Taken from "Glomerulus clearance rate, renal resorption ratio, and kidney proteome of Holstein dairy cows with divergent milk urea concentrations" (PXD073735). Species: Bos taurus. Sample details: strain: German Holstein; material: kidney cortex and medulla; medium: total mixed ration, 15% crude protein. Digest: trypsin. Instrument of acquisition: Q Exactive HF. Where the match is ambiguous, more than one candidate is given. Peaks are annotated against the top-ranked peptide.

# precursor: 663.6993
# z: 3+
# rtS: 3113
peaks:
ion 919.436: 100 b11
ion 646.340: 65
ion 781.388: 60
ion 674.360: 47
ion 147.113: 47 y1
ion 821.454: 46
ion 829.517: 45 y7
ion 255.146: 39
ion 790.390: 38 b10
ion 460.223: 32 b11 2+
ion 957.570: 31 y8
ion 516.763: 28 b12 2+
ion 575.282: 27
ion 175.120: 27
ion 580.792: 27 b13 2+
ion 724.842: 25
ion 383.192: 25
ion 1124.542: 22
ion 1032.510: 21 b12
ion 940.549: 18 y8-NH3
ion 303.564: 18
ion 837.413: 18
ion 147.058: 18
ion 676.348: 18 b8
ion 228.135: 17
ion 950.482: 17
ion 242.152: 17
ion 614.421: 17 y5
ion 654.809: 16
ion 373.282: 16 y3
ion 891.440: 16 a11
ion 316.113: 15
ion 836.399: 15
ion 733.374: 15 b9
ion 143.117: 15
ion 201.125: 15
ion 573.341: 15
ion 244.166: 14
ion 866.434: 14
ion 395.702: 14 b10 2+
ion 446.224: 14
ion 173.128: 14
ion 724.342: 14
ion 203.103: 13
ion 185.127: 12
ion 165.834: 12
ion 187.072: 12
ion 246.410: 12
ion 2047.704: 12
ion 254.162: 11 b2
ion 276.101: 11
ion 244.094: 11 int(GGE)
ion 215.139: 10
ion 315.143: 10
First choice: RPPGGPGGGGELQNTLQLIK
Conf.: very high
PTMs: none; Elemental formula: C86H145N27O27; Calculated mass: 1988.0803 Da; Precursor mass error: -2.1 ppm; Explained intensity: 40%; Bond coverage: 10 of 19; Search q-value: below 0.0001; Taxon: Bos taurus; Measured neutral mass: 1988.076 Da